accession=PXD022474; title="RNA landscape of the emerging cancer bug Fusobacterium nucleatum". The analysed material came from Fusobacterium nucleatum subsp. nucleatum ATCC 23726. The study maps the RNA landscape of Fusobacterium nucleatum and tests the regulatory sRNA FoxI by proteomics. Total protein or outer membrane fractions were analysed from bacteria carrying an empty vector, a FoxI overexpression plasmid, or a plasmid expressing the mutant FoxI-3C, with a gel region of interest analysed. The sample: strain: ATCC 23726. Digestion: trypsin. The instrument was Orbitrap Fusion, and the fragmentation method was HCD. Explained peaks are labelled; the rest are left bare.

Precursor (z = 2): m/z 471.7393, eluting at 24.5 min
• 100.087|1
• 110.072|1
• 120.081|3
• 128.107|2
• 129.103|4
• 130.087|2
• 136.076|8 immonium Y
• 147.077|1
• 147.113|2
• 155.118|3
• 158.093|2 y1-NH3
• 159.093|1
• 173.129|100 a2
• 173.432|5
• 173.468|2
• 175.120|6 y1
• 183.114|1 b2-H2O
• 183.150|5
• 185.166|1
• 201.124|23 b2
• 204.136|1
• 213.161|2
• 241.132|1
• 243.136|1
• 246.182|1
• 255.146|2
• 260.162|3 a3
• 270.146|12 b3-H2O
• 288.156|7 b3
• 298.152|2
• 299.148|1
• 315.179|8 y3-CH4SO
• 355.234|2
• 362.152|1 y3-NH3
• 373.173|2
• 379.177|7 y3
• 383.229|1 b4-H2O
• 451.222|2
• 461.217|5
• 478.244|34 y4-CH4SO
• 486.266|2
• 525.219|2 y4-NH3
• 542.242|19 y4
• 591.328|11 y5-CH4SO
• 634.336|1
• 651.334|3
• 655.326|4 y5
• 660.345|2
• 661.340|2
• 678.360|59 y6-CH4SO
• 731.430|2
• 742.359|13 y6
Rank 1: SLSIYGM(ox)R (prob. 0.99)
Modifications: oxidation on M7
Theoretical neutral mass: 941.4641 Da
Mass error: -0.0 ppm
Matched intensity: 82%
Backbone bonds with an ion: 5 of 7
Taxon: Fusobacterium nucleatum